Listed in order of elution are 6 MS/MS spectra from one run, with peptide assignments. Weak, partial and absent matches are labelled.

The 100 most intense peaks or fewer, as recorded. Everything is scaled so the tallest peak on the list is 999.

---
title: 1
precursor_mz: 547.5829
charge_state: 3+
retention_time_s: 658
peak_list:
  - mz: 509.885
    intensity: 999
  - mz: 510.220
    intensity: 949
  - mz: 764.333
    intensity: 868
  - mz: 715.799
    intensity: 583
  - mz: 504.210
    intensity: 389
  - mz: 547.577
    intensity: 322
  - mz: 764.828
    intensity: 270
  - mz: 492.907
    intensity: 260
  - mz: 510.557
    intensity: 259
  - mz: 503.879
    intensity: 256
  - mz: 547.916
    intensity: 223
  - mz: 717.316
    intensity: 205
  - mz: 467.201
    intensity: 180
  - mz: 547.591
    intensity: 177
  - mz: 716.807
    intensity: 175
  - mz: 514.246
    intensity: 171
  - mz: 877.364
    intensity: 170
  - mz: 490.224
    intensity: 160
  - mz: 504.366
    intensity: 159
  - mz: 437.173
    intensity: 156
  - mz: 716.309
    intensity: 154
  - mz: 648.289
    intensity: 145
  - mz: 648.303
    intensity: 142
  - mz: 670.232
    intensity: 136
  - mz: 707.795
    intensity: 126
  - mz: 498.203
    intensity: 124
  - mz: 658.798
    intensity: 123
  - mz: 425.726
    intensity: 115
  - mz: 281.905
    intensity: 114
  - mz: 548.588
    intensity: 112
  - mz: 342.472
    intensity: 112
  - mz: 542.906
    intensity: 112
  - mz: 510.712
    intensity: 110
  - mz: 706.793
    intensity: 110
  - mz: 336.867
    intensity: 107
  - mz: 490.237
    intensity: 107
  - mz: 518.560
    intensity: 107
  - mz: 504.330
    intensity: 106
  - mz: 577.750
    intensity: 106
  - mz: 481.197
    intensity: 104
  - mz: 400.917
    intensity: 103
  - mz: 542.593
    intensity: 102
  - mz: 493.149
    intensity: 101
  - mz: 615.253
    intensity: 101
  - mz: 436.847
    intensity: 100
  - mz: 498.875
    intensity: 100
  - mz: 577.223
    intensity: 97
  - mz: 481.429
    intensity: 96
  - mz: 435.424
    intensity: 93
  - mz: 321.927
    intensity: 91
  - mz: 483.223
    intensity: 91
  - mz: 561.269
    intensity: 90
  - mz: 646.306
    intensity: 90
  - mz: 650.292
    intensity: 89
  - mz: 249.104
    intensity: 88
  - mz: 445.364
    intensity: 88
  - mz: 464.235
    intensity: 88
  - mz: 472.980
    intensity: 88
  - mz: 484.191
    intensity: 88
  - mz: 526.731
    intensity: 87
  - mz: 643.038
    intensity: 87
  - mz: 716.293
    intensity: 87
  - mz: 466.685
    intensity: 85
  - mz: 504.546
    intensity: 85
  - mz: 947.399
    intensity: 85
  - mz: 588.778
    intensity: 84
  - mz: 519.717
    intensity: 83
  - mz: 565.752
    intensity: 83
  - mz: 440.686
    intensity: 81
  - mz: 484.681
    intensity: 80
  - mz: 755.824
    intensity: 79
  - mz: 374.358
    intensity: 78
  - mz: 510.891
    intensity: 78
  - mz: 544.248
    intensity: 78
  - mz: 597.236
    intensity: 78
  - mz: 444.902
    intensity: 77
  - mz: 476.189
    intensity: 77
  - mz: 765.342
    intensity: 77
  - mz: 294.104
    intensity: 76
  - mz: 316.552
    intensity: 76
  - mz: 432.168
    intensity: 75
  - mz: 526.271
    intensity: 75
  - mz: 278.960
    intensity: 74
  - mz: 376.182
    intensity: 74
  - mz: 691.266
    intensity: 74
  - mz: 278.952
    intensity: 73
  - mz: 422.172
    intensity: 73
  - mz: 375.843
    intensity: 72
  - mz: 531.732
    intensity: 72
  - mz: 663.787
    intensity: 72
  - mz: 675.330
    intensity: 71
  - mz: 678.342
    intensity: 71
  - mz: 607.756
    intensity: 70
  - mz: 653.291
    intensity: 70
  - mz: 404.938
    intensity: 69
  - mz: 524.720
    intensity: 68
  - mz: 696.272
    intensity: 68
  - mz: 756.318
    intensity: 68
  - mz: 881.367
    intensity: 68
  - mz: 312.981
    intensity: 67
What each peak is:
| m/z | ion |
|---|---|
| 376.182 | y4 |
| 490.224 | y5 +N |
| 561.269 | y6 +A |
| 648.289 | y7 +S |
| 877.364 | y9 +ND |
| 615.253 | y12^2 +QHS |
| 715.799 | y14^2 +SN |
| 764.333 | y15^2 +P |
| 509.885 | y15^3 |
| 706.793 | y14-18^2 |
| 755.824 | y15-17^2 |
| 531.732 | b10-18^2 |
| 547.577 | precursor^3 |
| 467.201 | int(SNQH) |
| 510.220 | y15^3+i |
| 510.557 | y15^3+2i |
| 510.891 | y15^3+3i |
| 547.916 | precursor^3+i |
| 764.828 | y15^2+i |
First choice: LPSNQHSNDSANGN[+0.9840]GK (0.80) or LPSNQHSNDSAN[+0.9840]GNGK (0.15)
The doubt is over which residue is modified.
Species: Homo sapiens
Neutral mass: 1639.727 Da

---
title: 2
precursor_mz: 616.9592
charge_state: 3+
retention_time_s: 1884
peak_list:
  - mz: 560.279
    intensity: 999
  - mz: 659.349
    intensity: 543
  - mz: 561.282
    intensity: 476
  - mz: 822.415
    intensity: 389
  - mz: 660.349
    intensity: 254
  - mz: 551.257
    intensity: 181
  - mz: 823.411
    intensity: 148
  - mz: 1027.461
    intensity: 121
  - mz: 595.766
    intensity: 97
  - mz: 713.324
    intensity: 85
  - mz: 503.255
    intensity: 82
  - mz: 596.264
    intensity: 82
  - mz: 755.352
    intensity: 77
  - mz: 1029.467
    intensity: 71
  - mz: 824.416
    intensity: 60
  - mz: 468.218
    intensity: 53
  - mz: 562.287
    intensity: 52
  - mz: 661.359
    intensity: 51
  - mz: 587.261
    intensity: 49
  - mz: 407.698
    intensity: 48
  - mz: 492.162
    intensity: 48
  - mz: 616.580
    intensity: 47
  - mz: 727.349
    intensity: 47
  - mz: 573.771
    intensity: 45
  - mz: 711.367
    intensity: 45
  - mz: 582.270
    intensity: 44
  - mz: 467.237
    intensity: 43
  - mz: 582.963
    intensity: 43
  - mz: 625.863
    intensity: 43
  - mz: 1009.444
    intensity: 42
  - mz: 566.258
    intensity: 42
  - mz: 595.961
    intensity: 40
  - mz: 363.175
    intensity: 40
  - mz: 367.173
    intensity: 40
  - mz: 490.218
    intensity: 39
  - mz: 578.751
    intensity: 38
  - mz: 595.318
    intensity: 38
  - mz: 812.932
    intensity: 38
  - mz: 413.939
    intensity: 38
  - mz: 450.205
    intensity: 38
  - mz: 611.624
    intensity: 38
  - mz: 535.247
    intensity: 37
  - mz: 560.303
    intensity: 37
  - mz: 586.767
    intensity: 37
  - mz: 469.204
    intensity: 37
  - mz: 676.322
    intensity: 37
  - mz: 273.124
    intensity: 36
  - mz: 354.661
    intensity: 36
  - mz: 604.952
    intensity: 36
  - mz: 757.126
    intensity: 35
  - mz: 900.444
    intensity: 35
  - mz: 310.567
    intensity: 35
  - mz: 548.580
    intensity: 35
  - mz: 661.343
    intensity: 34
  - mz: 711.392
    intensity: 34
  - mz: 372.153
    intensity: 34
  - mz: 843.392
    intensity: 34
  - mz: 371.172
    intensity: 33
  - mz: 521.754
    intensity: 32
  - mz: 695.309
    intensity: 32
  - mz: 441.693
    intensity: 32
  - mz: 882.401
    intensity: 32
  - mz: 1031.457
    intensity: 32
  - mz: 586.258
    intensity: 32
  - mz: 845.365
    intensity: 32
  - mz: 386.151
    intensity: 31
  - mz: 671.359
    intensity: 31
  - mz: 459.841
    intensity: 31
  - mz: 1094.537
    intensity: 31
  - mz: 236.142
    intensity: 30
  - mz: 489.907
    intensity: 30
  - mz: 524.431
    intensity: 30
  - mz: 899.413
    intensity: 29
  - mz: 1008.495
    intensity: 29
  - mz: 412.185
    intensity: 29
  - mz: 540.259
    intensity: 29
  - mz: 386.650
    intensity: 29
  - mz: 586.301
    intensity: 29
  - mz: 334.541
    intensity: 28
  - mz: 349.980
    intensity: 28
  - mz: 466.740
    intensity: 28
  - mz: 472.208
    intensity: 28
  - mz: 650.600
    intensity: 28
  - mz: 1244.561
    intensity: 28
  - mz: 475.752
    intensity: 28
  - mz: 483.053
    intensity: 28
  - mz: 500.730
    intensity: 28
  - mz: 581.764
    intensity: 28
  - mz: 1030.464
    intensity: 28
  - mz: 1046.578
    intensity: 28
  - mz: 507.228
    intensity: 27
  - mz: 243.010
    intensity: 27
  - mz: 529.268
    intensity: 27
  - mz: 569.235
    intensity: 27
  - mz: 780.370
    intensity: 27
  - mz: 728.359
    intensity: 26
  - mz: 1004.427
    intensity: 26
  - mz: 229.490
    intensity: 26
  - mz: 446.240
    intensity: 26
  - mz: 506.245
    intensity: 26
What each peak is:
| m/z | ion |
|---|---|
| 446.240 | y4 |
| 503.255 | y5 +G |
| 560.279 | y6 +G |
| 659.349 | y7 +V |
| 822.415 | y8 +Y |
| 1094.537 | y11 +SGQ |
| 367.173 | b4 |
| 468.218 | b5 +T |
| 755.352 | b7 +TW |
| 899.413 | b9 +SG |
| 450.205 | b9^2 |
| 1027.461 | b10 +Q |
| 595.766 | b11^2 +Y |
| 466.740 | y9-18^2 |
| 551.257 | b6-18 |
| 1009.444 | b10-18 |
| 586.767 | b11-18^2 |
| 587.261 | b11-17^2 |
| 727.349 | a7 |
| 561.282 | y6+i |
| 562.287 | y6+2i |
| 596.264 | b11^2+i |
| 660.349 | y7+i |
| 728.359 | a7+i |
First choice: AHSATTWSGQYVGGAEAR (0.99)
Mods: none
Monoisotopic mass: 1847.8551 Da
Share of listed intensity explained: 58%
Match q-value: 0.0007
Species: Streptomyces avidinii
Neutral mass: 1847.856 Da
Termini: one end was not made by the enzyme

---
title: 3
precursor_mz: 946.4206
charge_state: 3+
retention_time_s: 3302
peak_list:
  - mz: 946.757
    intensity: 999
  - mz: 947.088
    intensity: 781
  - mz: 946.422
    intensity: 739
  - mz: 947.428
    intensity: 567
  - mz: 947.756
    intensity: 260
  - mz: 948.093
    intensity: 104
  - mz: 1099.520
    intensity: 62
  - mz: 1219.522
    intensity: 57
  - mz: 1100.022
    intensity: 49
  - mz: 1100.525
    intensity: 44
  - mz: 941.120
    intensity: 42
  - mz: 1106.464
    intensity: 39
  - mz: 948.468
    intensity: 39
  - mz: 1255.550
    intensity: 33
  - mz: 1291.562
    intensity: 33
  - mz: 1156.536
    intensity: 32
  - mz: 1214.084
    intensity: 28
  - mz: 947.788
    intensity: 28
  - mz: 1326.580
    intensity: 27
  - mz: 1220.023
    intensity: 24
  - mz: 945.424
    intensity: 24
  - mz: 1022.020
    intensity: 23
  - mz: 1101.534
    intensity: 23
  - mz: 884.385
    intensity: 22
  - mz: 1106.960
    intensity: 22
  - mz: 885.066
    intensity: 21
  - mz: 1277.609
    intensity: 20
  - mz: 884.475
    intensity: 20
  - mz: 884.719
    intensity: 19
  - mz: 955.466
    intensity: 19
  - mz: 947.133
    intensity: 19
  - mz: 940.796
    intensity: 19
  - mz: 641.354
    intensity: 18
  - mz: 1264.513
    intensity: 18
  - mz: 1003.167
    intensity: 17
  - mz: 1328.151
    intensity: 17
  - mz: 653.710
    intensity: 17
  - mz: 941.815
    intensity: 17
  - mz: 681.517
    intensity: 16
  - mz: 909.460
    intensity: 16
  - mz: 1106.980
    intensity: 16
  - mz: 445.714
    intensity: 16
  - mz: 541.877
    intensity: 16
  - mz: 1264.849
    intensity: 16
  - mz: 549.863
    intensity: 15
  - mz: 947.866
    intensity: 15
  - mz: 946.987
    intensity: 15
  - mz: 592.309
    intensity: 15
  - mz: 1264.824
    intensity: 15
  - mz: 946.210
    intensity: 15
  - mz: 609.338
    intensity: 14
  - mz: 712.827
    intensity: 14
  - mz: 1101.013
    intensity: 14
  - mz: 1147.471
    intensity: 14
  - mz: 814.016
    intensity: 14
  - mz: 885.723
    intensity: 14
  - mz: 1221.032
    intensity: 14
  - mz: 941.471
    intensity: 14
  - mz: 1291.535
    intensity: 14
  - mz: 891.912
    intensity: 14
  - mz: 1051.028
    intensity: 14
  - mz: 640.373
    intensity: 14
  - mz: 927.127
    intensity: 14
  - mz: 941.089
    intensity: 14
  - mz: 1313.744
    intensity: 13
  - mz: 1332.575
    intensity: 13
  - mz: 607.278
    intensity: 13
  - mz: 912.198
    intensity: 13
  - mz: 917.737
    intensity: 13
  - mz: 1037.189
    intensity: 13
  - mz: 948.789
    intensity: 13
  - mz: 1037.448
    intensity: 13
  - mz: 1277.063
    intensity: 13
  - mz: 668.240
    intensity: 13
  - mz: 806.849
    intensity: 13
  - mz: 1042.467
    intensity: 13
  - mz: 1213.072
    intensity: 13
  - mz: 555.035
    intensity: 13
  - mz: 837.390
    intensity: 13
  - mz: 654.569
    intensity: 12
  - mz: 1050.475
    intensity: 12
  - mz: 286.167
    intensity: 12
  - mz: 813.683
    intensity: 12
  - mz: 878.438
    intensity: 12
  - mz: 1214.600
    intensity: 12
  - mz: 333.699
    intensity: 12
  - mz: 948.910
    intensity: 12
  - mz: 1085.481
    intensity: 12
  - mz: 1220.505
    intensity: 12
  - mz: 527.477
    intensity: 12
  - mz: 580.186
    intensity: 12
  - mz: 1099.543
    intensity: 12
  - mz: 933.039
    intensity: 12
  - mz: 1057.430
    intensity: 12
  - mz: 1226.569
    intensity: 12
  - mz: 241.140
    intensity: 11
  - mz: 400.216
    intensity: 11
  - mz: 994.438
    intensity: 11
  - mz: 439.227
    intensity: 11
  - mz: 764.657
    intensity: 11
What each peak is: -
First choice: no peptide assigned
Neutral mass: 2836.240 Da

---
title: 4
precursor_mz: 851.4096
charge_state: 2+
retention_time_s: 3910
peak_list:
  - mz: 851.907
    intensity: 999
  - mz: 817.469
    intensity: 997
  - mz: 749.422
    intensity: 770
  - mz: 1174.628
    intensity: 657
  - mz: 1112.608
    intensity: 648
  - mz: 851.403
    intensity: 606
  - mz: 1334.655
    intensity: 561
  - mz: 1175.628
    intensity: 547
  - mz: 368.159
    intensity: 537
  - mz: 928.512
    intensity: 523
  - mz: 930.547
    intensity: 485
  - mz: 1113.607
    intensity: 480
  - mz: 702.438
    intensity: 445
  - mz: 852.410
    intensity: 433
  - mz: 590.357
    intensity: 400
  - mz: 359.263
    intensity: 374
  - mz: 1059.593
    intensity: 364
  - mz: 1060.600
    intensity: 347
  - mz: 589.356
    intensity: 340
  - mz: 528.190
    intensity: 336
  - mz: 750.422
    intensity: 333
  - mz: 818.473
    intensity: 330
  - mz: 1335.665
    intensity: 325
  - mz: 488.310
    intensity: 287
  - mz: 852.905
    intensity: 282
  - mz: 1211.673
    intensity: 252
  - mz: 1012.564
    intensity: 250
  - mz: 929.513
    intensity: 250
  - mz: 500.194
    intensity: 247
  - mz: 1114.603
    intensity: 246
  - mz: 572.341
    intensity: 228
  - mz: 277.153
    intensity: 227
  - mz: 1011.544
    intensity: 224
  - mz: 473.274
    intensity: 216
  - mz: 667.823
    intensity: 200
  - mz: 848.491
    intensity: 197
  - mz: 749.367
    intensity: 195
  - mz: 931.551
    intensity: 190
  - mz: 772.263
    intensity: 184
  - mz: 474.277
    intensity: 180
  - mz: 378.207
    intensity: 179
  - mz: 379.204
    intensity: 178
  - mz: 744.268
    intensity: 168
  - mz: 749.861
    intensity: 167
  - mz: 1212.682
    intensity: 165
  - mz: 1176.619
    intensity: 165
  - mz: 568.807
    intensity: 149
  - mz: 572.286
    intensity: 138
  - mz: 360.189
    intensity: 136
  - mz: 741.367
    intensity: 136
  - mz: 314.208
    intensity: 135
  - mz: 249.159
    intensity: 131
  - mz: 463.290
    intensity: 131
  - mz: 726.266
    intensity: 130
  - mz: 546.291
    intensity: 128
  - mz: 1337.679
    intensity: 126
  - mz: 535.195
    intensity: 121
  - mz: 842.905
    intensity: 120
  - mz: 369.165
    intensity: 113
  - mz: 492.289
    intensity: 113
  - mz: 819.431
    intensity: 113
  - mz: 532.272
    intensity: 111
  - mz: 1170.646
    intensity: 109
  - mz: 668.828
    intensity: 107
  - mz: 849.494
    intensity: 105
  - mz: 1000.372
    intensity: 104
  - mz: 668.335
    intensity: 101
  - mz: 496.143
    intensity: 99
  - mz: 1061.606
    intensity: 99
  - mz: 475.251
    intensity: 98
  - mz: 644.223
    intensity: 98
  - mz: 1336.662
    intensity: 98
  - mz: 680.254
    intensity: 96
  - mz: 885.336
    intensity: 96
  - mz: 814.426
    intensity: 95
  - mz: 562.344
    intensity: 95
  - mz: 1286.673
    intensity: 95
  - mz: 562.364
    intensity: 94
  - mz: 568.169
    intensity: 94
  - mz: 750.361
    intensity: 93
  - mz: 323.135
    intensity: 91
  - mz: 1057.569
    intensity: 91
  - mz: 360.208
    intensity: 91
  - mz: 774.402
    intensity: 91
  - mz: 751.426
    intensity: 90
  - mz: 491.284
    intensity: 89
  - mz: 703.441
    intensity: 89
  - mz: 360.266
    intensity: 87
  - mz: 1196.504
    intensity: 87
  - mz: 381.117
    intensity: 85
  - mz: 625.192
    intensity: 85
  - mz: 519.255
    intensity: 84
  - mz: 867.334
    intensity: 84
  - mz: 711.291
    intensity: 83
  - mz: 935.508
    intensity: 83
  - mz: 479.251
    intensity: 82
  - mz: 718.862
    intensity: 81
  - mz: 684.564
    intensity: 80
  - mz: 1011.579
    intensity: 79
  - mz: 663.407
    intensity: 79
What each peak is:
| m/z | ion |
|---|---|
| 359.263 | y3 +LVK |
| 488.310 | y4 +E |
| 589.356 | y5 +T |
| 702.438 | y6 +L |
| 817.469 | y7 +D |
| 930.547 | y8 +I |
| 1059.593 | y9 +E |
| 1174.628 | y10 +D |
| 1334.655 | y11 +C[+57.0215] |
| 667.823 | y11^2 |
| 749.367 | y12^2 +Y |
| 368.159 | b3 +FGY |
| 528.190 | b4 +C[+57.0215] |
| 772.263 | b6 +DE |
| 885.336 | b7 +I |
| 1000.372 | b8 +D |
| 867.334 | b7-18 |
| 1196.504 | b10-18 |
| 500.194 | a4 |
| 744.268 | a6 |
| 842.905 | precursor-17^2 |
| 851.403 | precursor^2 |
| 568.169 | int(YC[+57.0215]DE) |
| 360.266 | y3+i |
| 369.165 | b3+i |
| 703.441 | y6+i |
| 818.473 | y7+i |
| 851.907 | precursor^2+i |
| 852.410 | precursor^2+2i |
| 852.905 | precursor^2+3i |
| 931.551 | y8+i |
| 1060.600 | y9+i |
| 1061.606 | y9+2i |
| 1175.628 | y10+i |
| 1335.665 | y11+i |
| 1336.662 | y11+2i |
First choice: FGYC[+57.0215]DEIDLTELVK (0.99)
Mods: carbamidomethylation on C4
Monoisotopic mass: 1700.7967 Da
Share of listed intensity explained: 52%
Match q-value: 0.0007
Species: Homo sapiens
Neutral mass: 1700.805 Da
Termini: one end was not made by the enzyme

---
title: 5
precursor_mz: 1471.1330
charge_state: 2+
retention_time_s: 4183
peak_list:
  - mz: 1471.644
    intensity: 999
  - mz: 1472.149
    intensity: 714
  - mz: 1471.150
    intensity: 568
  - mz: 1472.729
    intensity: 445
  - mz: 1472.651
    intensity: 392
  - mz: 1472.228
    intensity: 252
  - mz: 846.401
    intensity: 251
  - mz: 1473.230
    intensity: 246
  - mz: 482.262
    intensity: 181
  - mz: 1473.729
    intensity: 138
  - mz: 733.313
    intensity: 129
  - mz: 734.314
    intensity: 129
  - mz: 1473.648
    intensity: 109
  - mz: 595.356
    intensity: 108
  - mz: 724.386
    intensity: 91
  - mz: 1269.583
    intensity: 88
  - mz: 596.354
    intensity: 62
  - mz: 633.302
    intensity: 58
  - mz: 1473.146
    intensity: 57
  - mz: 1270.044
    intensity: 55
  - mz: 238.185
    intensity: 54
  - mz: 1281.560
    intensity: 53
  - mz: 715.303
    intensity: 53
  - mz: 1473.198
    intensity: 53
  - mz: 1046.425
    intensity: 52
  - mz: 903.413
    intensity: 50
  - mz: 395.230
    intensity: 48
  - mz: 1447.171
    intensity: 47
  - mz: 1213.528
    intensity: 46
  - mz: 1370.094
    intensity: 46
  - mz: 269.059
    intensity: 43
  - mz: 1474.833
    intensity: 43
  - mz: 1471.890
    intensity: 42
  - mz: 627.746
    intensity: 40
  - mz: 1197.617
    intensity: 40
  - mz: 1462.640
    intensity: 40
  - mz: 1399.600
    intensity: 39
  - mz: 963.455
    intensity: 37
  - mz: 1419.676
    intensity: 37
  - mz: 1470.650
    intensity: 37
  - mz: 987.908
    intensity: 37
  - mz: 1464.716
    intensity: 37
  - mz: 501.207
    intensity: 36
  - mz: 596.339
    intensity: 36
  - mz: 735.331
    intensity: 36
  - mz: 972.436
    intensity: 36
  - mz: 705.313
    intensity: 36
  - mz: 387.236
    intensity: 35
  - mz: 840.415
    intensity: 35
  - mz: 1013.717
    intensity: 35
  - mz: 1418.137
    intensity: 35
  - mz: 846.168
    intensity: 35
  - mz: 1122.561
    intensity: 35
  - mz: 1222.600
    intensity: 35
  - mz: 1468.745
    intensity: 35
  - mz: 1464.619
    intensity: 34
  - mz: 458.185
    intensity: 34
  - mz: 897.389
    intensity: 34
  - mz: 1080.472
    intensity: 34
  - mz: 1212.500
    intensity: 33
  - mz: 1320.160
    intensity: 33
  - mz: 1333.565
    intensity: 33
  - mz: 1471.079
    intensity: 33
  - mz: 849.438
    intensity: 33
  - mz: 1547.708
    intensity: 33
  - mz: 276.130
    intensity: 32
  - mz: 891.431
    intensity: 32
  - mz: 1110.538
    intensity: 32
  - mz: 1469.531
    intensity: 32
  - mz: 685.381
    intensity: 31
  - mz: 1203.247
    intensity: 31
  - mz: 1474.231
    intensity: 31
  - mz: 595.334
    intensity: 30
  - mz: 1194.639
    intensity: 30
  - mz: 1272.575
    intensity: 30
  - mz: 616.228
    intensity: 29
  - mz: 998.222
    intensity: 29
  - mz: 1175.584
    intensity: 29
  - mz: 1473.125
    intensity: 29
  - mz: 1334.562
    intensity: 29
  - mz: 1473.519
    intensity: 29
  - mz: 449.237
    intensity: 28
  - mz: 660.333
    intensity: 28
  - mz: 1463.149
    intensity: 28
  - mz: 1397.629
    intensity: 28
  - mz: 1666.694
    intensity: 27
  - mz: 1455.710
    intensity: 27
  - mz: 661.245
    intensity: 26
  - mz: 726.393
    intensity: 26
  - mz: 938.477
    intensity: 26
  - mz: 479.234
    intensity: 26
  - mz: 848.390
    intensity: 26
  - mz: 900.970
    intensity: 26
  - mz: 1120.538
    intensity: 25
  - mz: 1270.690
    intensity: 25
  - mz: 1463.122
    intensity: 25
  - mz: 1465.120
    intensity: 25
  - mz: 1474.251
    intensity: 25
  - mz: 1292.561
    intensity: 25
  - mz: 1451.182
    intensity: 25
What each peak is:
| m/z | ion |
|---|---|
| 395.230 | y3 +FTK |
| 482.262 | y4 +S |
| 595.334 | y5 +L |
| 724.386 | y6 +E |
| 938.477 | y8 +DV |
| 1269.583 | y11 +C[+57.0215]GN |
| 1333.565 | y23^2 |
| 276.130 | b2 +[+57.0215]-FA |
| 733.313 | b6 |
| 846.401 | b7 +I |
| 903.413 | b8 +G |
| 1281.560 | b11 +C[+57.0215]FA |
| 501.207 | b4-18 |
| 616.228 | b5-18 |
| 715.303 | b6-18 |
| 1046.425 | b9-17 |
| 1462.640 | precursor-17^2 |
| 449.237 | int(LSFT) |
| 458.185 | int(ENDV) |
| 1463.149 | precursor-17^2+i |
First choice: [+57.0215]-FAENDVIGC[+57.0215]FADFEC[+57.0215]GNDVELSFTK (0.60)
Neutral mass: 2940.251 Da

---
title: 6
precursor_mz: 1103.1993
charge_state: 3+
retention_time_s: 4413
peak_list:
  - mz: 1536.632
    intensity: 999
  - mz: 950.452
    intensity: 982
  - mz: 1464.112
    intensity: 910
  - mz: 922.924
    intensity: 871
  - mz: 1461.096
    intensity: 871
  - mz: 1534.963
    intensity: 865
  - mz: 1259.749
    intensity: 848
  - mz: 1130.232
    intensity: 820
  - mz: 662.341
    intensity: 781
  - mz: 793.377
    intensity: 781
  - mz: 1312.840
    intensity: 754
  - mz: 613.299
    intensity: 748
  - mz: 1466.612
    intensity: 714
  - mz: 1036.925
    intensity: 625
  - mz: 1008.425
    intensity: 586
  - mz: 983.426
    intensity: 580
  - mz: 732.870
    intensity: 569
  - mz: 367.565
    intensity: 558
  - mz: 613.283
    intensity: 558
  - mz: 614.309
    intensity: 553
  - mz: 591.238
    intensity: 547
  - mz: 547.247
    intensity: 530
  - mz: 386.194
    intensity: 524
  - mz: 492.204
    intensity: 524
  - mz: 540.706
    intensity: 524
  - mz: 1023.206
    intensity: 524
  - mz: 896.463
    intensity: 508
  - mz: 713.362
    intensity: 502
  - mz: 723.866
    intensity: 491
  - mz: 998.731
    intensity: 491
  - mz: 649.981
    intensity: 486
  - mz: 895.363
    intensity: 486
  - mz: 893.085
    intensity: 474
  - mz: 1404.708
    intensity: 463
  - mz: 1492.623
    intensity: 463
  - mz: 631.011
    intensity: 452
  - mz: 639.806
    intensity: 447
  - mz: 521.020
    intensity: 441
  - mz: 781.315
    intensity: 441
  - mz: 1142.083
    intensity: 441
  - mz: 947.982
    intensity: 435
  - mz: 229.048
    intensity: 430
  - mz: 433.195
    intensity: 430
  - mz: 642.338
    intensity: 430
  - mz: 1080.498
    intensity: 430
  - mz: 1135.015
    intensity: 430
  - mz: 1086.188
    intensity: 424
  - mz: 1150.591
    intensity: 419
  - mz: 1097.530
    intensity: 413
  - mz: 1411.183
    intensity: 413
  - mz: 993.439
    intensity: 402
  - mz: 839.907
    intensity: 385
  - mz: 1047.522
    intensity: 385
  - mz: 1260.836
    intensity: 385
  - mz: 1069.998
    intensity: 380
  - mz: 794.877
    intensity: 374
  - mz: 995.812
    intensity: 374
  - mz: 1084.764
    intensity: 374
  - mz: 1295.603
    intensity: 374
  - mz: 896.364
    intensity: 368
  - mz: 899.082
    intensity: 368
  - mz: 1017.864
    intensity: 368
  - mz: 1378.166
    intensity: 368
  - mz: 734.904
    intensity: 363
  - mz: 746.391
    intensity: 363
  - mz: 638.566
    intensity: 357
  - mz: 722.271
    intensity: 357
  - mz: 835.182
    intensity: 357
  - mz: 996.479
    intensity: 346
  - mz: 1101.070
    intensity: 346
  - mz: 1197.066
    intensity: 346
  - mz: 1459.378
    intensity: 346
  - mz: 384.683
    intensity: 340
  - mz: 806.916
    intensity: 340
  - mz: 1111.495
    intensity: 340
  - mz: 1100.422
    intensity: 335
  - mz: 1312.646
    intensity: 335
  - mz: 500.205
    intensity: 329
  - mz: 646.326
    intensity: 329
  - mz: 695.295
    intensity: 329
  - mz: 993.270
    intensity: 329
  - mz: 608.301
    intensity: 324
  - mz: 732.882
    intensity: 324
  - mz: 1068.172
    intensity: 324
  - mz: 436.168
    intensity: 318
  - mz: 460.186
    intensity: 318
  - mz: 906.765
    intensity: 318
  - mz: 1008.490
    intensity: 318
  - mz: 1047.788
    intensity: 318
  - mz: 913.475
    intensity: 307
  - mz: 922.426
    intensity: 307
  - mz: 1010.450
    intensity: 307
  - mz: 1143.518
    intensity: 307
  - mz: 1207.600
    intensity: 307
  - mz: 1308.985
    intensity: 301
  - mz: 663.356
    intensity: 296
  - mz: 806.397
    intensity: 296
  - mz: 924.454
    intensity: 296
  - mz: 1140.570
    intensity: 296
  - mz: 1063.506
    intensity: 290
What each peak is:
| m/z | ion |
|---|---|
| 500.205 | y5 |
| 613.299 | y6 +L |
| 732.870 | y14^2 |
| 806.397 | y15^2 +F |
| 950.452 | y17^2 +C[+57.0215]Q |
| 1150.591 | y21^2 |
| 460.186 | b4 |
| 781.315 | b7 +YAS |
| 895.363 | b8 +N |
| 1008.425 | b9 +I |
| 1295.603 | b12 +TSV |
| 723.866 | y14-18^2 |
| 1047.522 | y19-18^2 |
| 1097.530 | precursor-17^3 |
| 896.364 | b8+i |
First choice: EMAQYASNITSVLC[+57.0215]QFPSQQIANILDSHAA (0.55)
Neutral mass: 3306.576 Da

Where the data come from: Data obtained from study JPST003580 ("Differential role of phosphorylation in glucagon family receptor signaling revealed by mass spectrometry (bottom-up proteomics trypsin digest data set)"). The sample is from Homo sapiens. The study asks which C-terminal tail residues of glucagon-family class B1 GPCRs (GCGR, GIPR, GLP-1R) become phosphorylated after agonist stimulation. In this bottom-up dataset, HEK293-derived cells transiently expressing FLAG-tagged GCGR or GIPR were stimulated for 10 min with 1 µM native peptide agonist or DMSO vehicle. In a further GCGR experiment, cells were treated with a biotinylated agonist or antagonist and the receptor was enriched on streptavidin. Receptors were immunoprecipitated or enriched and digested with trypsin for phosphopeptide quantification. FreeStyle 293-F lysates; anti-FLAG (or streptavidin) enrichment on AssayMap Bravo; reduction, alkylation, trypsin/Lys-C digest; nanoElute C18 80 min gradient on timsTOF Pro, DDA-PASEF and DIA-PASEF; Mascot search and Skyline quantification. Recorded for this sample: strain: FreeStyle 293-F; material: cells; treatment: biotinylated GCGR antagonist; dose: 1 µM; time: 10 min. Cleaved with trypsin.